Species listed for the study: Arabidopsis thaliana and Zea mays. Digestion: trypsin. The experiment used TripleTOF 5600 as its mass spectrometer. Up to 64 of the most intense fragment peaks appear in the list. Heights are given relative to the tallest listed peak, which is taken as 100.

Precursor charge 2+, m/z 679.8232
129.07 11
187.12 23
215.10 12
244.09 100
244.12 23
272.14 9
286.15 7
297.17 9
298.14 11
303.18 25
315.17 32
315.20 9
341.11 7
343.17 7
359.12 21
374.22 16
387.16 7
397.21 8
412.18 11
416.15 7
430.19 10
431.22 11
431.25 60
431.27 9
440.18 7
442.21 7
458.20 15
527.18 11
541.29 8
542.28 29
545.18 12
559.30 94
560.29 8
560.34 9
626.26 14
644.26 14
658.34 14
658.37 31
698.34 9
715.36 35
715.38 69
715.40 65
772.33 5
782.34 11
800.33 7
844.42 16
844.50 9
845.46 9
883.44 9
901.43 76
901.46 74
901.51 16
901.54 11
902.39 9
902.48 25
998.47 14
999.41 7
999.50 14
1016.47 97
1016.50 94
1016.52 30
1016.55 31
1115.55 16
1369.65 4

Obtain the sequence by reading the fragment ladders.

Precursor neutral mass is 1357.632 Da (m/z 679.8232, charge state 2+).

With water plus a proton (19.018) as the starting point, the y ladder from the C-terminus reads:
y 303.18: +284.16 = maybe Q + R; order not shown
y 374.22: +71.04 = A
y 431.25: +57.03 = G
y 559.30: +128.05 = Q
y 658.37: +99.07 = V
y 715.38: +57.01 = G
y 844.42: +129.04 = E
y 1016.47: +172.05 = maybe D + G; order not shown
y 1115.55: +99.08 = V
Spacing between the final y ion and MH+: 243.09 = maybe D + Q, or E + N, or G + W; order not shown

b series, N-terminal residue first, counted from a proton (1.007):
b 129.07: +128.06 = maybe Q, or A + G; order not shown
b 244.09: +115.02 = D
b 343.17: +99.08 = V
b 458.20: +115.03 = D
b 644.26: +186.06 = maybe W, or A + D, or E + G; order not shown
b 800.33: +156.07 = maybe G + V; order not shown

b 458.20 plus y 844.42 differs from the neutral mass plus two protons by 57.03 = G

Together the steps give [128.06 Da]DVDGEGVQGA[284.16 Da], with each open stretch written as its mass.

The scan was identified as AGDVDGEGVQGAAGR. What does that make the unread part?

The gap of 128.06 is AG, calculated 128.059.
The gap of 284.16 is AGR, calculated 284.160.
Calculated mass 1357.622 Da; observed 1357.632 Da.

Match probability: 0.99
Peak assignments:
* 303.18 = y3
* 374.22 = y4
* 431.25 = y5
* 559.30 = y6
* 658.37 = y7
* 715.38 = y8
* 844.42 = y9
* 901.46 = y10
* 1016.47 = y11
* 1115.55 = y12
* 129.07 = b2
* 244.09 = b3
* 343.17 = b4
* 458.20 = b5
* 644.26 = b7
* 800.33 = b9
* 286.15 = y3-NH3
* 542.28 = y6-NH3
* 698.34 = y8-NH3
* 883.44 = y10-H2O
* 442.21 = y10-H2O^2+
* 998.47 = y11-H2O
* 999.41 = y11-NH3
* 440.18 = b5-H2O
* 626.26 = b7-H2O
* 782.34 = b9-H2O
* 315.17 = a4
* 430.19 = a5
* 215.10 = int. DV
* 387.16 = int. GDVD